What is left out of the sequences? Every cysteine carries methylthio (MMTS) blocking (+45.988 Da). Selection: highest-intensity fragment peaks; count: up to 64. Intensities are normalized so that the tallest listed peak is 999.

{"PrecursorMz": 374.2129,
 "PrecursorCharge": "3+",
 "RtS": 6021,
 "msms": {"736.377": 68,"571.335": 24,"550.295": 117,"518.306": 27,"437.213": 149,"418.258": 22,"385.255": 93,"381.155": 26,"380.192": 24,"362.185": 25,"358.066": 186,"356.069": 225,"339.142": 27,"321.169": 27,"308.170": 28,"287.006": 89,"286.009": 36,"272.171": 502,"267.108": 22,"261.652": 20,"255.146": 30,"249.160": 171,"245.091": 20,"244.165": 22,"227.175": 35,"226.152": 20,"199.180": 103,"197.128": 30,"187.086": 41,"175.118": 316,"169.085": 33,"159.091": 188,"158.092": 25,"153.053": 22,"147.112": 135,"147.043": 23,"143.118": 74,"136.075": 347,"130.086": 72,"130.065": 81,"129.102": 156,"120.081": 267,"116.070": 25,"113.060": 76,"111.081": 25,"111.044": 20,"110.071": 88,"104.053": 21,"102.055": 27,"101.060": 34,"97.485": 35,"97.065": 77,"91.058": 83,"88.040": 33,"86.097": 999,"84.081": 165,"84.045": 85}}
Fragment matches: 84.045 is E-H2O immonium; 86.097 is L/I immonium; 102.055 is E immonium; 110.071 is H immonium; 143.118 is a2; 158.092 is y1-NH3; 159.091 is W immonium; 175.118 is y1; 255.146 is y2-NH3; 267.108 is int. HE; 272.171 is y2; 308.170 is b3; 380.192 is int. LHE; 385.255 is y3; 437.213 is b4; 550.295 is b5; 571.335 is y4; 736.377 is b6
Sequence: GLHEIWIPR (confident)
Mods: none
Chemical formula: C53H81N15O12
Cleavages seen: 6 of 8
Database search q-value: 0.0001
Species: Saccharomyces cerevisiae
Neutral mass: 1119.617 Da
Residues the ladder does not order: G1-H3

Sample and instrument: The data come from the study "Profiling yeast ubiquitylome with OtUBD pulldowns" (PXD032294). The biological source of the sample is Saccharomyces cerevisiae. Experimental condition: material: whole cell lysate, affinity pulldown eluate; medium: YPD; time: mid-exponential phase. Peptides were generated by digestion with trypsin. Source instrument: Q Exactive.